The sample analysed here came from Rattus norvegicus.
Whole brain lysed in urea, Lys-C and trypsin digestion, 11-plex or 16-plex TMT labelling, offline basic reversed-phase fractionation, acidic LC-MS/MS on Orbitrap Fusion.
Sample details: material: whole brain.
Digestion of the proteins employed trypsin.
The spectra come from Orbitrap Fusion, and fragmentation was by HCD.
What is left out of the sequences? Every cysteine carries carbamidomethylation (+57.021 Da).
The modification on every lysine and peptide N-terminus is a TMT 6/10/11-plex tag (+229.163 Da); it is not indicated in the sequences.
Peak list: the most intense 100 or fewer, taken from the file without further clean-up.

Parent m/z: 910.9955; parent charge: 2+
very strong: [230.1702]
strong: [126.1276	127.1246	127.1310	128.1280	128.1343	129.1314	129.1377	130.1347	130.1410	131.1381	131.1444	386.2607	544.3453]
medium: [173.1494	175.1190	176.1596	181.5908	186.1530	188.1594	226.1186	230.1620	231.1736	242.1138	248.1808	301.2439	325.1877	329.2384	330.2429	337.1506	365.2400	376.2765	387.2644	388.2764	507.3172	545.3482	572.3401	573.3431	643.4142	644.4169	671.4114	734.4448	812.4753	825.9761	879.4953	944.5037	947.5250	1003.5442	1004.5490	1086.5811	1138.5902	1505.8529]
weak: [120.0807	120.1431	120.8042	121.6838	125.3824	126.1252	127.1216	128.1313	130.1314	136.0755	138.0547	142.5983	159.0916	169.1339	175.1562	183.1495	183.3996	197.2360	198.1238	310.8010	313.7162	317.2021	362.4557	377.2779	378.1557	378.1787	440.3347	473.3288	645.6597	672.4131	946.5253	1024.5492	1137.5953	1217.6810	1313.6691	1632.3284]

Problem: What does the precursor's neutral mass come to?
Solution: With 1.00728 as the proton mass, (m/z − 1.00728) × 2 = 1819.976 Da.

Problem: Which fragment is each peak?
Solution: 376.28 = y1 +K, 507.32 = y2 +M, 734.44 = y4 +NI, 946.53 = y6 +PD, 1003.54 = y7 +G, 329.24 = b1 +V, 386.26 = b2 +G, 572.34 = b3 +W, 671.41 = b4 +V, 1086.58 = y8-CH4SO, 1137.60 = b9-CH4SO, 301.24 = a1, 544.35 = a3, 643.41 = a4, 159.09 = Imm-W, 230.17 = intact tag, 126.13 = reporter, 126.13 = reporter, 127.12 = reporter, 127.12 = reporter, 127.13 = reporter, 128.13 = reporter, 128.13 = reporter, 128.13 = reporter, 129.13 = reporter, 129.14 = reporter, 130.13 = reporter, 130.13 = reporter, 130.14 = reporter, 131.14 = reporter, 131.14 = reporter, 231.17 = intact tag iso1, 330.24 = b1 iso1, 377.28 = y1 iso1, 387.26 = b2 iso1, 545.35 = a3 iso1, 573.34 = b3 iso1, 644.42 = a4 iso1, 672.41 = b4 iso1, 1004.55 = y7 iso1

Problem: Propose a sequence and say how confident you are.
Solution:
1. VGWVM[+15.9949]GPDNIMK (confident, 99%)

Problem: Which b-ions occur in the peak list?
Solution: b1, b2, b3 and b4.

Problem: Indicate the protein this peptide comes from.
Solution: Kynurenine--oxoglutarate transaminase 1 (Kyat1, Q08415), residues 256 to 267.

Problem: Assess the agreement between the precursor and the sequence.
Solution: m/z (calc) = 910.9938; error = +1.9 ppm.